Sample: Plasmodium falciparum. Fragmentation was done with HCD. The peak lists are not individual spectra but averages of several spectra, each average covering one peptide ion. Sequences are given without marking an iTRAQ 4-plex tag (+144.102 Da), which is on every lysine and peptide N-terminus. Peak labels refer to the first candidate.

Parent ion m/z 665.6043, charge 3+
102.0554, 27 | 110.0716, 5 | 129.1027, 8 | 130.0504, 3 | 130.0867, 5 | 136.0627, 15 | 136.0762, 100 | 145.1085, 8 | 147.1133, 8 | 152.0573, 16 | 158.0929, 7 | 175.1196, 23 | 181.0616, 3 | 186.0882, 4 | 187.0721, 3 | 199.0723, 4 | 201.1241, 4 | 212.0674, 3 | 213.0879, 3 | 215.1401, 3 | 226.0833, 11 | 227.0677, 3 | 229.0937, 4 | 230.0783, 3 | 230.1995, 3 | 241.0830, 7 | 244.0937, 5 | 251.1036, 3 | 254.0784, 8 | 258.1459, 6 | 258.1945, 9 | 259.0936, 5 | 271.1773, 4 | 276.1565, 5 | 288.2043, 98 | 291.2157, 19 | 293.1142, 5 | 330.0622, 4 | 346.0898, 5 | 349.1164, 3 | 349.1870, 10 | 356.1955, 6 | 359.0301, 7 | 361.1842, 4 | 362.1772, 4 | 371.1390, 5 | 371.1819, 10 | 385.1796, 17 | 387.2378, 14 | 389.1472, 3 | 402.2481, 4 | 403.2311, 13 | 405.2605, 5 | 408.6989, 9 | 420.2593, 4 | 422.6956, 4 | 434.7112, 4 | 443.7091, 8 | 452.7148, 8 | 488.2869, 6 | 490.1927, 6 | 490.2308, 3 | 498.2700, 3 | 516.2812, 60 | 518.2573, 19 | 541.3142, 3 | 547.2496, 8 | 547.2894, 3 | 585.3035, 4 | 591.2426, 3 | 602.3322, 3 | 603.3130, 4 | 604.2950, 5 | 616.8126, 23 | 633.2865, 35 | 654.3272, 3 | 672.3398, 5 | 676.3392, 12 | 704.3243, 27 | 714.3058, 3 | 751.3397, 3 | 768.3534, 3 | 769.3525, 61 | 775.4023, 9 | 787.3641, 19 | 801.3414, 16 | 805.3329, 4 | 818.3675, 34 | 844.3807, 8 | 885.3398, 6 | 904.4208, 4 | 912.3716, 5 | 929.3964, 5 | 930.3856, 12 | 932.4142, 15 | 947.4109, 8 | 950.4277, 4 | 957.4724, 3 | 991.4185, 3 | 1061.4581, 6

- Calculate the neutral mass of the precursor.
  Neutral mass = 3 × (m/z − 1.00728) = 1993.791 Da.

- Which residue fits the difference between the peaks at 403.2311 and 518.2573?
  With a residue mass of 115.0269, aspartate (D) matches the gap of 115.0262.

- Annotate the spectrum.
  102.0554 immonium E | 136.0762 immonium Y | 145.1085 tag ion | 158.0929 y1-NH3 | 175.1196 y1 | 186.0882 NA internal | 187.0721 AD internal | 226.0833 EN-H2O internal | 230.1995 a1 | 241.0830 EE-H2O internal | 244.0937 EN internal | 258.1945 b1 | 259.0936 EE internal | 271.1773 y2-NH3 | 288.2043 y2 | 293.1142 YE internal | 346.0898 DDD internal | 387.2378 b2 | 403.2311 y3 | 488.2869 a3 | 498.2700 b3-H2O | 516.2812 b3 | 518.2573 y4 | 585.3035 b4-H2O | 603.3130 b4 | 633.2865 y5 | 672.3398 b5-H3PO4 | 704.3243 y6 | 787.3641 b6-H3PO4 | 801.3414 y7-NH3 | 818.3675 y7 | 885.3398 b6 | 929.3964 y8-H2O | 930.3856 y8-NH3 | 947.4109 y8 | 950.4277 b7-H3PO4

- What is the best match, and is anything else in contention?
  LEESS(ph)DYENADDDIR
Assignment confidence: 95%

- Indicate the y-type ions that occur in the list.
  y1, y2, y3, y4, y5, y6, y7 and y8.

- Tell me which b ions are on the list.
  b1, b2, b3, b4 and b6.

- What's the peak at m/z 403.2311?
  The ion at m/z 403.2311 is y3, corresponding to the last 3 residues (DIR), charge 1+.